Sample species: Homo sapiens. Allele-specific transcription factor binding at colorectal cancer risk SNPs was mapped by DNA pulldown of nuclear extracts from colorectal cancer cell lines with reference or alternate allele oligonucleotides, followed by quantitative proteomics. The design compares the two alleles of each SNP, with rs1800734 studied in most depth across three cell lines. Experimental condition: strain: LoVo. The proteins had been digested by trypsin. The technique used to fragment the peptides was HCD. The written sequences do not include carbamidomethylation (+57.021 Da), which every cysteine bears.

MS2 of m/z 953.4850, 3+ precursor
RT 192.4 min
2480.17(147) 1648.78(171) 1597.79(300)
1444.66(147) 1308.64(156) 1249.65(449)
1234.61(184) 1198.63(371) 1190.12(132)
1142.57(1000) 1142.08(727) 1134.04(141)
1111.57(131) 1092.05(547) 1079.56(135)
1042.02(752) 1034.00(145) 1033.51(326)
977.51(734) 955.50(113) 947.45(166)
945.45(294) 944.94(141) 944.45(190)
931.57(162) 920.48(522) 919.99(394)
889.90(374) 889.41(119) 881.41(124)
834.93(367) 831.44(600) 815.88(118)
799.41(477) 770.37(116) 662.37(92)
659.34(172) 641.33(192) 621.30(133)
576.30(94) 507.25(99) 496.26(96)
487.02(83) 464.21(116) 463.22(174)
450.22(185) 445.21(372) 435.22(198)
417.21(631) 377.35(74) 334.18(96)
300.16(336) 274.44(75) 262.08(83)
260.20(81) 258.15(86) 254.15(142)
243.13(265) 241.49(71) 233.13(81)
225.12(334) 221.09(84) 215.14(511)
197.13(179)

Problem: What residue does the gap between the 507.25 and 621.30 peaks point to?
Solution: Between the peaks lies a gap of 114.05, matching asparagine (N), for which the residue mass is 114.04.

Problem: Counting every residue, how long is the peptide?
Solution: 26 residues.

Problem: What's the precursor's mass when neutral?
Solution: 2857.433 Da, obtained as 3 × (m/z − 1.00728).

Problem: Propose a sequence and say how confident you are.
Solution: ELGYLTVEN(deam)GIAPNHGLTFPLNSCLK
Chance of being right: 99%

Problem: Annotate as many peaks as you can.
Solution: a2 = 215.14; internal GY = 221.09; b2-H2O = 225.12; b2 = 243.13; y2 = 260.20; b3 = 300.16; internal LGY = 334.18; a4 = 435.22; b4-H2O = 445.21; b4 = 463.22; y4 = 507.25; b5 = 576.30; y5 = 621.30; b6-H2O = 659.34; y14 2+ = 799.41; y7 = 831.44; y15 2+ = 834.93; y17 2+ = 919.99; y18 2+ = 977.51; y19-NH3 2+ = 1033.51; y19 2+ = 1042.02; y9 = 1079.56; y21 2+ = 1142.08; y22-NH3 2+ = 1190.12; y22 2+ = 1198.63; y11 = 1249.65; y24 2+ = 1308.64; y14 = 1597.79; b16-H2O = 1648.78

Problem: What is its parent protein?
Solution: RNA-binding region-containing protein 3 (RNPC3, Q96LT9), residues 133 to 158.